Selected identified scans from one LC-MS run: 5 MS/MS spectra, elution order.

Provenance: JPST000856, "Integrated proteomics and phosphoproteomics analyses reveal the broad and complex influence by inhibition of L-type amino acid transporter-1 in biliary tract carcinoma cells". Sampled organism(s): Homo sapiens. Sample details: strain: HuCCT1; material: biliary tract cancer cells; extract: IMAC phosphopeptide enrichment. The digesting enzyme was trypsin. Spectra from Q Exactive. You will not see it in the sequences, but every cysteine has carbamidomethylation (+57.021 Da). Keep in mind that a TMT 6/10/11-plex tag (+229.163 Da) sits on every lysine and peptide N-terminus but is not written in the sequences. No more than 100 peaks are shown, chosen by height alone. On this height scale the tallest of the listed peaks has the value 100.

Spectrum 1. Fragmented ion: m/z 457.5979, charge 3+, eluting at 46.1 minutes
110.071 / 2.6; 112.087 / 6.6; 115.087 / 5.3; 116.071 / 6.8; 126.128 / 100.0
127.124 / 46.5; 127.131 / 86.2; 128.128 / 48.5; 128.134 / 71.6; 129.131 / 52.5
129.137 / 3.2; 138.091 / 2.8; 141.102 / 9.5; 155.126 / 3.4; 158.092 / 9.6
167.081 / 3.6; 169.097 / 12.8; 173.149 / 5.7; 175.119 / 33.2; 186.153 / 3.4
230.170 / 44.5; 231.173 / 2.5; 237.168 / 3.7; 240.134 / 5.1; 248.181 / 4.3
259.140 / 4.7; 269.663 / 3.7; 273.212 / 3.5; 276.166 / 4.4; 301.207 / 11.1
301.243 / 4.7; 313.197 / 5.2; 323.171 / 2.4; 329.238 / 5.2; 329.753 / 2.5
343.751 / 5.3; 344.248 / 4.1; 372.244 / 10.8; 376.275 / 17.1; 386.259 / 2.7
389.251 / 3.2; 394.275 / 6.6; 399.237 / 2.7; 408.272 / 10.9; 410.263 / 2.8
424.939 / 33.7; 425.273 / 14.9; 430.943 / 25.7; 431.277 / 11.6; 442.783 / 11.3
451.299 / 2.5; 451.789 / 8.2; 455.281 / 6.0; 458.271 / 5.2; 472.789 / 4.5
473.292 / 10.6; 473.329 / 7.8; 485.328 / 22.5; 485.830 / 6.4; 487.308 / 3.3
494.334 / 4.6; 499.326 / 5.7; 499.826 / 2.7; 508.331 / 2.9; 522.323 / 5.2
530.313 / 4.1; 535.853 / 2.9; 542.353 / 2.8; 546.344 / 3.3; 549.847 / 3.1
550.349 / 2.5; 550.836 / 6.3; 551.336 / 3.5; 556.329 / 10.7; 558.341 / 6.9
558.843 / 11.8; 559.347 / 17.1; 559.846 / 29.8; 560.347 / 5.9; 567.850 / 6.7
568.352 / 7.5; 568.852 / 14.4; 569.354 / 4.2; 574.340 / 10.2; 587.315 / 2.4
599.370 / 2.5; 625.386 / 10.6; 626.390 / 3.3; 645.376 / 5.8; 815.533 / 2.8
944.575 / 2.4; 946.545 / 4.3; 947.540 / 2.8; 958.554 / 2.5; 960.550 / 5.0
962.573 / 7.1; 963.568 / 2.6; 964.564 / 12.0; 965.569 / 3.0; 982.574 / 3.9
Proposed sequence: VKES[+79.9663]ITR, very strong, 98%
PTMs: phosphorylation on S4 | Monoisotopic mass: 1369.7736 Da
Interpreted peaks: R-NH3 immonium 112.087, tag reporter 126.128, tag reporter 127.124, tag reporter 127.131, tag reporter 128.128, tag reporter 128.134, tag reporter 129.131, tag reporter 129.137, y1-NH3+ 158.092, y1+ 175.119, cleaved tag 230.170, cleaved tag iso1 231.173, y2-NH3+ 259.140, y2+ 276.166, a1+ 301.243, b1+ 329.238, b2++ 343.751, y3+ 389.251, b3++ 408.272, precursor-H3PO4+++ 424.939, precursor-H3PO4+++ iso1 425.273, b4-H3PO4++ 442.783, y6-H3PO4++ 472.789, b5-H3PO4++ 499.326, b5-H3PO4++ iso1 499.826, b6-H3PO4++ 549.847, b6-H3PO4++ iso1 550.349, y5-H3PO4+ 587.315, b3+ 815.533, y6-H3PO4+ 944.575

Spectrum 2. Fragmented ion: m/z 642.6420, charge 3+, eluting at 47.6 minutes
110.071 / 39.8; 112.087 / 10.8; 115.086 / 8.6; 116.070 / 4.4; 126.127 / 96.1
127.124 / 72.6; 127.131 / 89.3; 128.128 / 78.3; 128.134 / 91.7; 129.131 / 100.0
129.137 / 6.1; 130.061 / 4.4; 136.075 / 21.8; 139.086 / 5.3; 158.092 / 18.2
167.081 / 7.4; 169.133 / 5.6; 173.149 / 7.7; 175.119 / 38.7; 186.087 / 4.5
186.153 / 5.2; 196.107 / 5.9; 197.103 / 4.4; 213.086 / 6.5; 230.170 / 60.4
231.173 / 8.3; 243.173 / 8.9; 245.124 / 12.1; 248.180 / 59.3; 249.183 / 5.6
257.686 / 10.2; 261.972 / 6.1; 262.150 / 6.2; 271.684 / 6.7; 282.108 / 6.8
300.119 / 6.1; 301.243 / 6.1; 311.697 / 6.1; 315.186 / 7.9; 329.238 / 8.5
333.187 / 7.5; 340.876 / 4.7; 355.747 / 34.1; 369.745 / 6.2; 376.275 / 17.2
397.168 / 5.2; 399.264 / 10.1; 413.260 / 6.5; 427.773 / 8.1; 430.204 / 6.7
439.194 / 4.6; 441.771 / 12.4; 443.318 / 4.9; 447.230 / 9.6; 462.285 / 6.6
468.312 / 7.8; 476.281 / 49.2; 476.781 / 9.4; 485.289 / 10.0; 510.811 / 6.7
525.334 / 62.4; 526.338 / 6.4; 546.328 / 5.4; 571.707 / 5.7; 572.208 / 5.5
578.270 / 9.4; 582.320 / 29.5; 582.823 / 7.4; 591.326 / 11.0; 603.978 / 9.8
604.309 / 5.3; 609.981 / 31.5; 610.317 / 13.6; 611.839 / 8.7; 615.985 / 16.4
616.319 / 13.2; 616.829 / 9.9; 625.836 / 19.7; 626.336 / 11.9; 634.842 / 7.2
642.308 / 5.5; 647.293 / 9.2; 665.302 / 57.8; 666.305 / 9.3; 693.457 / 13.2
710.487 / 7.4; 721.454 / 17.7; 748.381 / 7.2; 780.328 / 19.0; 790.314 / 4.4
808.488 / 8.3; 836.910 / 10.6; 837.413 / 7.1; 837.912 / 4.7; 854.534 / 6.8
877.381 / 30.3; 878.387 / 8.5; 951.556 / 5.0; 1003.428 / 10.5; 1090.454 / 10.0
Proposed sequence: VRGPVSGS[+79.9663]PDSMNASR, very strong, 99%
PTMs: phosphorylation on S8 | Monoisotopic mass: 1924.9029 Da | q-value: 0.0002
Interpreted peaks: R-NH3 immonium 112.087, tag reporter 126.127, tag reporter 127.124, tag reporter 127.131, tag reporter 128.128, tag reporter 128.134, tag reporter 129.131, tag reporter 129.137, y1-NH3+ 158.092, y1+ 175.119, int NA 186.087, int PD 213.086, cleaved tag 230.170, cleaved tag iso1 231.173, b2++ 243.173, y2-NH3+ 245.124, y2+ 262.150, b3++ 271.684, int PDS-H2O 282.108, int PDS 300.119, a1+ 301.243, b4-NH3++ 311.697, b1+ 329.238, y3+ 333.187, b5++ 369.745, b6++ 413.260, y4-NH3+ 430.204, y8++ 439.194, b7++ 441.771, y4+ 447.230, b2-NH3+ 468.312, b8-H3PO4++ 476.281, b8-H3PO4++ iso1 476.781, b3-NH3+ 525.334, b3-NH3+ iso1 526.338, y5+ 578.270, b10-H3PO4++ 582.320, b10-H3PO4++ iso1 582.823, precursor-H3PO4+++ 609.981, precursor-H3PO4+++ iso1 610.317, b11-H3PO4++ 625.836, b11-H3PO4++ iso1 626.336, y6-H2O+ 647.293, y6+ 665.302, y6+ iso1 666.305, b5-NH3+ 721.454, b13-H3PO4++ 748.381, y7+ 780.328, b6-NH3+ 808.488, y8+ 877.381, y8+ iso1 878.387, b8-H3PO4+ 951.556, y10-H3PO4+ 1003.428, y11-H3PO4+ 1090.454

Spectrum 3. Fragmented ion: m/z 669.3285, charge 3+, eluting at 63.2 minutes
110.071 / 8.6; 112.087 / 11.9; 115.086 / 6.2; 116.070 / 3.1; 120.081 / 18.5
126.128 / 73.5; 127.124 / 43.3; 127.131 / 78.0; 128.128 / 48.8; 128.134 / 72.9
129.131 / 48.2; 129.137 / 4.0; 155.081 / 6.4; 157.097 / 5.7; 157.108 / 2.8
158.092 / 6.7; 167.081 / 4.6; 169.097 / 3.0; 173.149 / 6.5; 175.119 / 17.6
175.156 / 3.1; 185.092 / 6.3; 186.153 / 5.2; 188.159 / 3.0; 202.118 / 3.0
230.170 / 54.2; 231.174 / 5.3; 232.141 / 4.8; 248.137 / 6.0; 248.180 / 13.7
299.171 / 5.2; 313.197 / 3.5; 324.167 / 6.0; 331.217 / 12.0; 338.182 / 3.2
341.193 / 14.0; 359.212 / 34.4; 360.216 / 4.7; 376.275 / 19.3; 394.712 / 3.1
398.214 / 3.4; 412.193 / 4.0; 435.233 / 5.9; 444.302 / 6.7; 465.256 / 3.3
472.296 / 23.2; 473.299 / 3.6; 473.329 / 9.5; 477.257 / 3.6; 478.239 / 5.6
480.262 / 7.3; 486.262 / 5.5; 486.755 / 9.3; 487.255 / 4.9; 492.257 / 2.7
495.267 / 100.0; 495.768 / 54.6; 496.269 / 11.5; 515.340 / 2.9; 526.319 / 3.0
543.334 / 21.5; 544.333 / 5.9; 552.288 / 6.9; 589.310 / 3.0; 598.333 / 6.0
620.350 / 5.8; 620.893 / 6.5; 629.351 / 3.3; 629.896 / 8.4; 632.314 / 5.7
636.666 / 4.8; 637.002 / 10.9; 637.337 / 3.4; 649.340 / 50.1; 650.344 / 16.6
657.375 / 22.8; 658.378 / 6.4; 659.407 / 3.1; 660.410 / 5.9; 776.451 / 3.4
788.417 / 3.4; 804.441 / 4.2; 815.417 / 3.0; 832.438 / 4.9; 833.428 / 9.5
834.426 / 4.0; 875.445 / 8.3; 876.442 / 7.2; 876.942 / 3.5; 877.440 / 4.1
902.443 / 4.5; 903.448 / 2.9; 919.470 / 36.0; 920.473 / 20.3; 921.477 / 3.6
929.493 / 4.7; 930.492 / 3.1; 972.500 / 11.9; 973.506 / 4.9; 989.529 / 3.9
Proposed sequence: ELANFDPSRPGPPS[+79.9663]GR, strong, 95%
PTMs: phosphorylation on S14 | Monoisotopic mass: 2004.9621 Da | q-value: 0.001
Interpreted peaks: R-NH3 immonium 112.087, F immonium 120.081, tag reporter 126.128, tag reporter 127.124, tag reporter 127.131, tag reporter 128.128, tag reporter 128.134, tag reporter 129.131, tag reporter 129.137, int PG 155.081, int PS-CO 157.097, y1-H2O+ 157.108, y1-NH3+ 158.092, int PS-H2O 167.081, y1+ 175.119, int PS 185.092, cleaved tag 230.170, cleaved tag iso1 231.174, y2+ 232.141, y5-H3PO4++ 248.137, int LAN 299.171, a1+ 331.217, int PSR 341.193, b1+ 359.212, b1+ iso1 360.216, y4-H3PO4+ 398.214, a2+ 444.302, b2+ 472.296, b2+ iso1 473.299, y5-H3PO4+ 495.267, y5-H3PO4+ iso1 496.269, a3+ 515.340, b3+ 543.334, b3+ iso1 544.333, y6-H3PO4+ 552.288, precursor-H3PO4+++ 636.666, y7-H3PO4+ 649.340, y7-H3PO4+ iso1 650.344, b4+ 657.375, b4+ iso1 658.378, a5+ 776.451, b5+ 804.441, b6-NH3+ 902.443, b6-NH3+ iso1 903.448, b6+ 919.470, b6+ iso1 920.473, b6+ iso2 921.477, y10-H3PO4+ 989.529

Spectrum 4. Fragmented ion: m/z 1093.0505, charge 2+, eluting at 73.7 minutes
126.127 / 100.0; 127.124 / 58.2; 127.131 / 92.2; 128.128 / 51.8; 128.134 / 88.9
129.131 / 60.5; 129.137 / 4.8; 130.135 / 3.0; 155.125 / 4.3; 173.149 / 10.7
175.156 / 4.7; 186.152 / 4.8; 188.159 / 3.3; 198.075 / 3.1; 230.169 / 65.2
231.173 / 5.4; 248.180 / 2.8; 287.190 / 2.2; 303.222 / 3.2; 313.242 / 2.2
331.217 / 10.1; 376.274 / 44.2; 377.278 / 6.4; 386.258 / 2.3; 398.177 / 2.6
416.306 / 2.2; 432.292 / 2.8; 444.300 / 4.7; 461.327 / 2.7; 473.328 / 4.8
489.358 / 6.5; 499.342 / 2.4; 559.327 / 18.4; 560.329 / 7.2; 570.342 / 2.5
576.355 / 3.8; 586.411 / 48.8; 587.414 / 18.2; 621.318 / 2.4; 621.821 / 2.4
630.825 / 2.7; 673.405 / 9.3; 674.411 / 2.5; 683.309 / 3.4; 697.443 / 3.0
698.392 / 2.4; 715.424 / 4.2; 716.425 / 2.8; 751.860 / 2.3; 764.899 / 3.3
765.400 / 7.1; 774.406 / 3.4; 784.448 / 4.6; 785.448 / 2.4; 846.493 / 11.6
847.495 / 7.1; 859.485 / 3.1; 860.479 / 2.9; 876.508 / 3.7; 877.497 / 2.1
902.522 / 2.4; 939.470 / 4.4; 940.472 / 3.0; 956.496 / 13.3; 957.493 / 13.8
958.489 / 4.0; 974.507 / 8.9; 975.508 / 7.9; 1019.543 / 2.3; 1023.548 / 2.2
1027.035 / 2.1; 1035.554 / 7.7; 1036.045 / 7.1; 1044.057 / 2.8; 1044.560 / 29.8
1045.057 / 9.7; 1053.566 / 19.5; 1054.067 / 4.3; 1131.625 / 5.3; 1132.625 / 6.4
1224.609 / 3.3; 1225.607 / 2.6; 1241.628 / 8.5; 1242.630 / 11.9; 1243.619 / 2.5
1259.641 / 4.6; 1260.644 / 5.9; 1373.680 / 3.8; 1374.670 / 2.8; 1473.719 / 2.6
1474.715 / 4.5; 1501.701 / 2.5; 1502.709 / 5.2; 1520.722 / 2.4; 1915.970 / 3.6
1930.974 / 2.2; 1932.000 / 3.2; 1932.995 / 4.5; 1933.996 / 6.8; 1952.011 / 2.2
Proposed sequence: TLDRS[+79.9663]GDLGDMEPLK, very strong, 99%
PTMs: phosphorylation on S5 | Monoisotopic mass: 2184.0903 Da | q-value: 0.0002
Interpreted peaks: tag reporter 126.127, tag reporter 127.124, tag reporter 127.131, tag reporter 128.128, tag reporter 128.134, tag reporter 129.131, tag reporter 129.137, tag reporter 130.135, cleaved tag 230.169, cleaved tag iso1 231.173, a1+ 303.222, b1+ 331.217, y1+ 376.274, y1+ iso1 377.278, a2+ 416.306, b2+ 444.300, y2+ 489.358, b3+ 559.327, b3+ iso1 560.329, y3+ 586.411, y3+ iso1 587.414, b10-H3PO4++ 621.318, b10-H3PO4++ iso1 621.821, y4-H2O+ 697.443, b4+ 715.424, b4+ iso1 716.425, y12-H3PO4++ 764.899, b5-H3PO4+ 784.448, b5-H3PO4+ iso1 785.448, y5+ 846.493, y5+ iso1 847.495, b7-H3PO4+ 956.496, b7-H3PO4+ iso1 957.493, b7-H3PO4+ iso2 958.489, precursor-H3PO4++ 1044.057, y8+ 1131.625, y8+ iso1 1132.625, b10-H3PO4+ 1241.628, b10-H3PO4+ iso1 1242.630, b12-H3PO4+ 1501.701

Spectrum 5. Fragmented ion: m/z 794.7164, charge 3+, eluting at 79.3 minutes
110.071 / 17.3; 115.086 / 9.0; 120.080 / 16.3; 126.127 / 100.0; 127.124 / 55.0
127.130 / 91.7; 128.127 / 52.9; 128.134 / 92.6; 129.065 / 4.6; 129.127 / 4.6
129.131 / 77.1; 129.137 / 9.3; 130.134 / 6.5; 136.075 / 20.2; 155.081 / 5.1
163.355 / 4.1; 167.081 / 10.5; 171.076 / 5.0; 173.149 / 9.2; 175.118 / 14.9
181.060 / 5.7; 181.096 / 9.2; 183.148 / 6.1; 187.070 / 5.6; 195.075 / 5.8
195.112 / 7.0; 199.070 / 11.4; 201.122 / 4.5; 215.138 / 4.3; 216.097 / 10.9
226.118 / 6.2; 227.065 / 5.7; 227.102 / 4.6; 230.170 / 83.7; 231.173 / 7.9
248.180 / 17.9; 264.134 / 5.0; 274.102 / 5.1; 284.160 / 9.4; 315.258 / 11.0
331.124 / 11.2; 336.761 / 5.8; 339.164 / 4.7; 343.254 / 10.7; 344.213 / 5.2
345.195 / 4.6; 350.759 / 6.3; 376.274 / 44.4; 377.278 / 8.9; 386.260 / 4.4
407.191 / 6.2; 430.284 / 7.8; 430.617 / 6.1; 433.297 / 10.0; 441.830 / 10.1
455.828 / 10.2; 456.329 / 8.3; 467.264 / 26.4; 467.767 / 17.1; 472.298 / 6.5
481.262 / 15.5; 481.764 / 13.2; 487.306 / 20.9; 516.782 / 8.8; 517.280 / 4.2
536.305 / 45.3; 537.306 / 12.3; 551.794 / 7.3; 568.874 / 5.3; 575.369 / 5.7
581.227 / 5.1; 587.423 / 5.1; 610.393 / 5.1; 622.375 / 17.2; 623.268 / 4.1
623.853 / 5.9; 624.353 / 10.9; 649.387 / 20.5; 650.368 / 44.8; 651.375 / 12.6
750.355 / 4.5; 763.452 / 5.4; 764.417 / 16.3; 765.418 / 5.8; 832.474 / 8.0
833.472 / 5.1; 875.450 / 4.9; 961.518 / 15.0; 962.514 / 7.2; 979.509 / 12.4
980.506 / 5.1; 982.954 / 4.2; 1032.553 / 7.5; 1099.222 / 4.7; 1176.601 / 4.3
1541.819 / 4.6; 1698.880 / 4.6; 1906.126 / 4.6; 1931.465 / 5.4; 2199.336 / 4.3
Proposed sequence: ISGYIS[+79.9663]EASGESQDICK, very strong, 99%
PTMs: phosphorylation on S6 | Monoisotopic mass: 2381.1228 Da | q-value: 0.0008
Interpreted peaks: tag reporter 126.127, tag reporter 127.124, tag reporter 127.130, tag reporter 128.127, tag reporter 128.134, tag reporter 129.127, tag reporter 129.131, tag reporter 129.137, tag reporter 130.134, Y immonium 136.075, int ASG 216.097, cleaved tag 230.170, cleaved tag iso1 231.173, int SGE 274.102, a1+ 315.258, int SQD 331.124, b1+ 343.254, y1+ 376.274, y1+ iso1 377.278, b2+ 430.284, b3+ 487.306, y2+ 536.305, y2+ iso1 537.306, a4+ 622.375, y3+ 649.387, b4+ 650.368, b4+ iso1 651.375, b5+ 763.452, y4+ 764.417, y4+ iso1 765.418, b6-H3PO4+ 832.474, b6-H3PO4+ iso1 833.472, y5-NH3+ 875.450, b7-H3PO4+ 961.518, b7-H3PO4+ iso1 962.514, y6+ 979.509, y6+ iso1 980.506, b8-H3PO4+ 1032.553, b10-H3PO4+ 1176.601